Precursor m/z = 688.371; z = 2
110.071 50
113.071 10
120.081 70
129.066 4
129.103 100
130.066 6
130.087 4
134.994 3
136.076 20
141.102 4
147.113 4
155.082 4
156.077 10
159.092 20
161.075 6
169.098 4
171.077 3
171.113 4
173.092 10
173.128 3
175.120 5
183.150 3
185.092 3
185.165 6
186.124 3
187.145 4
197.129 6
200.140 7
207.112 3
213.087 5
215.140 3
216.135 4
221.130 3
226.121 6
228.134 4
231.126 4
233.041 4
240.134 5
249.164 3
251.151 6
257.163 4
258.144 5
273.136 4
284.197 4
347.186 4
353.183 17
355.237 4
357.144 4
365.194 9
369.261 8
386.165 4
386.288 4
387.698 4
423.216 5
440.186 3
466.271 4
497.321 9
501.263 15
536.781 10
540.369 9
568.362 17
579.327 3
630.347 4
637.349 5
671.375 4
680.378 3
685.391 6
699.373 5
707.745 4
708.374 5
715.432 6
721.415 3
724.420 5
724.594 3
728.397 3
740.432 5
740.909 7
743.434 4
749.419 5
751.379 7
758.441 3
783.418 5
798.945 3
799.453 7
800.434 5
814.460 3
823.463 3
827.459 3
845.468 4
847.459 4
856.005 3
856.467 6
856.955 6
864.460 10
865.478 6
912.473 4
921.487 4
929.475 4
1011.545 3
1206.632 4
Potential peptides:
  NLHLTGDIHAITA, probable
Modifications: none; Theoretical neutral mass: 1374.7256 Da; Backbone bonds with an ion: 7 of 12; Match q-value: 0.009; Observed mass: 1374.727 Da
Assigned peaks: 1011.545 is y10, 228.134 is b2, 365.194 is b3, 579.327 is b5, 751.379 is b7, 864.460 is b8, 501.263 is b9^2, 536.781 is b10^2, 173.092 is y2-18, 347.186 is b3-18, 200.140 is a2, 110.071 is imm(H)

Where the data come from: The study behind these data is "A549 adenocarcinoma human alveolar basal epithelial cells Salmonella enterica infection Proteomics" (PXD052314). The study covers Escherichia coli and Homo sapiens. Sample details: strain: A549; material: cells. The peptides were not produced by a protease digestion step. Fragment spectra were generated by HCD and measured on Orbitrap Exploris 480.